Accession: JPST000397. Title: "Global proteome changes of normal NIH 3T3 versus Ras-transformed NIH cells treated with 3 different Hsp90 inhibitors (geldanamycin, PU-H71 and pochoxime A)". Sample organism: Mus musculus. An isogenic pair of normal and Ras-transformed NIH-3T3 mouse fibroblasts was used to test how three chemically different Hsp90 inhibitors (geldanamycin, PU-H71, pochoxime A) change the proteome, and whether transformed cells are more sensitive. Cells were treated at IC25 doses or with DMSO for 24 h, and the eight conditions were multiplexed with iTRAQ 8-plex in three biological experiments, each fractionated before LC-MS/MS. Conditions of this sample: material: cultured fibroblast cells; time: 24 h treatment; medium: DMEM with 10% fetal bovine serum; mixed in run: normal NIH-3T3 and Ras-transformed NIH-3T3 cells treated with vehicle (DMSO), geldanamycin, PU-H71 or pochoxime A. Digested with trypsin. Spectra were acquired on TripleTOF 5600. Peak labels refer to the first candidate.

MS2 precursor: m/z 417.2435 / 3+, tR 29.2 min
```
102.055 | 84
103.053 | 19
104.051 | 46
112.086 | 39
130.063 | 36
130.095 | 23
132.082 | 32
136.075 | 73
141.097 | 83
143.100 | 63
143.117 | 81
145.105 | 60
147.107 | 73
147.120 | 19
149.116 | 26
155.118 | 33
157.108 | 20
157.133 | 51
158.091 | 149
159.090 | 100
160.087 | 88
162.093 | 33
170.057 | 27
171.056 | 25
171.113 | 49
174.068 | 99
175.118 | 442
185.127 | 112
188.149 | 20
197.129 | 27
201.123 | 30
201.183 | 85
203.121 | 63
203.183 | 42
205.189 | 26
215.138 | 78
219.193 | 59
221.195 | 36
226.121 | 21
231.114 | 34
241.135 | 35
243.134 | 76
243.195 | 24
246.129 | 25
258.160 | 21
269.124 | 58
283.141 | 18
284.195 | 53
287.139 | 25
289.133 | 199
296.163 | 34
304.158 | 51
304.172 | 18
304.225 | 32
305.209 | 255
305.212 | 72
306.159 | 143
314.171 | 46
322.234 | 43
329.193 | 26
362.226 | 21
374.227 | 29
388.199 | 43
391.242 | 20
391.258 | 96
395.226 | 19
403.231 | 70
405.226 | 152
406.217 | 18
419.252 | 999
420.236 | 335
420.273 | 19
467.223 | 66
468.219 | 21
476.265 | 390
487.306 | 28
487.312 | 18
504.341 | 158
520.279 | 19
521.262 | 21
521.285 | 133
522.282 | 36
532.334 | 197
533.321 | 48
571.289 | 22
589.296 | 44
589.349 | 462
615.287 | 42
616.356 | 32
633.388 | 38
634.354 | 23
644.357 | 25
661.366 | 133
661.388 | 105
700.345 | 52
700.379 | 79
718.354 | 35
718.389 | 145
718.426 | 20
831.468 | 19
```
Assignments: 175.118 [y1 +R], 306.159 [y2 +M], 405.226 [y3 +V], 203.121 [y3++], 476.265 [y4 +A], 589.349 [y5 +L], 718.389 [y6 +E], 831.468 [y7 +I], 419.252 [b1 +(itraq8)-N], 532.334 [b2 +I], 661.388 [b3 +E], 157.108 [y1-H2O], 158.091 [y1-NH3], 289.133 [y2-NH3], 388.199 [y3-NH3], 700.379 [y6-H2O], 644.357 [b3-NH3], 391.258 [a1], 504.341 [a2], 633.388 [a3], 143.117 [int AV-CO], 157.133 [int LA-CO], 171.113 [int AV], 185.127 [int LA], 215.138 [int IE-CO], 231.114 [int VM], 243.134 [int IE], 284.195 [int LAV], 314.171 [int ELA], 102.055 [imm(E)], 104.051 [imm(M)], 112.086 [imm(R-NH3)], 305.212 [tag ion]
Peptide call: (itraq8)-NIELAVMR (prob. 0.99)
Modified residues: an iTRAQ 8-plex tag on the N-terminus
Calculated monoisotopic mass: 1248.7167 Da
Precursor mass error: -6.4 ppm
Explained intensity: 59%
Organism: Mus musculus
Measured neutral mass: 1248.709 Da